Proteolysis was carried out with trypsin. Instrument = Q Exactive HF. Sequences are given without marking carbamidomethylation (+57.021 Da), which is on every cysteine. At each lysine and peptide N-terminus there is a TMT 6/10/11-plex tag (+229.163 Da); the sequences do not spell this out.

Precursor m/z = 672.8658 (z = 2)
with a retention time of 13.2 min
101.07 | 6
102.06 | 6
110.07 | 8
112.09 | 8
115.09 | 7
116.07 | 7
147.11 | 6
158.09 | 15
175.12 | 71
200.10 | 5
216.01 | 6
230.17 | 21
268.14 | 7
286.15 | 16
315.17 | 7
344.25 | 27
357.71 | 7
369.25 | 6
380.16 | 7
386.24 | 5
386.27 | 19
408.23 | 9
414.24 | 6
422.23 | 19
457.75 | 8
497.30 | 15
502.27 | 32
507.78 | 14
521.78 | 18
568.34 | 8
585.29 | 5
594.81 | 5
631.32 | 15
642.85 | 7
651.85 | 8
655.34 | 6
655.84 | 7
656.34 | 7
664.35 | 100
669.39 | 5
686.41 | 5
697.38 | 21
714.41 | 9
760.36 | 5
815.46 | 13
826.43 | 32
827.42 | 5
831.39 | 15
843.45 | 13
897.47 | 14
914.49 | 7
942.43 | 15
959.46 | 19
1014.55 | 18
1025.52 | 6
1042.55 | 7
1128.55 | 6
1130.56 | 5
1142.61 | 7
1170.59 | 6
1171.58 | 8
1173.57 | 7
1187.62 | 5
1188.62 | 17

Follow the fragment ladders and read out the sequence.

The neutral mass calculated from the precursor m/z 672.8658 and charge 2+ is 1343.717 Da.

Starting from water plus a proton (19.018), the y series reads from the C-terminus:
y1 175.12: +156.10 = R
y? 502.27: +327.15 = a gap of unknown composition
y? 631.32: +129.05 = E
y? 760.36: +129.04 = E
y? 831.39: +71.03 = A
y? 959.46: +128.07 = Q
Intact peptide (MH+) less the final y ion: 385.26 = R with the terminal +229.16

b series, reading in from the N-terminus, initial value a proton (1.007):
b1 386.27: +385.26 = R with the terminal +229.16
b? 714.41: +328.14 = a gap of unknown composition
b? 843.45: +129.04 = E
b? 914.49: +71.04 = A
b? 1042.55: +128.06 = Q
Remainder from the last b ion to MH+ minus water: 284.16 = a mass that would fit Q + R

b 1042.55 plus y 175.12 differs from the neutral mass plus two protons by 128.06 = Q

Spectrum assigned to RQAEEAQQR (calc. 1343.711 Da).

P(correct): 99%
What each peak is:
| m/z | ion |
|---|---|
| 175.12 | y1 |
| 502.27 | y4 |
| 631.32 | y5 |
| 760.36 | y6 |
| 831.39 | y7 |
| 959.46 | y8 |
| 386.27 | b1 |
| 714.41 | b4 |
| 357.71 | b4^2+ |
| 843.45 | b5 |
| 422.23 | b5^2+ |
| 914.49 | b6 |
| 457.75 | b6^2+ |
| 1042.55 | b7 |
| 521.78 | b7^2+ |
| 158.09 | y1-NH3 |
| 286.15 | y2-NH3 |
| 942.43 | y8-NH3 |
| 497.30 | b2-NH3 |
| 568.34 | b3-NH3 |
| 697.38 | b4-NH3 |
| 826.43 | b5-NH3 |
| 897.47 | b6-NH3 |
| 1025.52 | b7-NH3 |
| 686.41 | a4 |
| 815.46 | a5 |
| 1014.55 | a7 |
| 664.35 | prec-NH3^2+ |
| 200.10 | internal QA |
| 101.07 | imm(Q) |
| 102.06 | imm(E) |
| 112.09 | imm(R-NH3) |
| 230.17 | whole tag |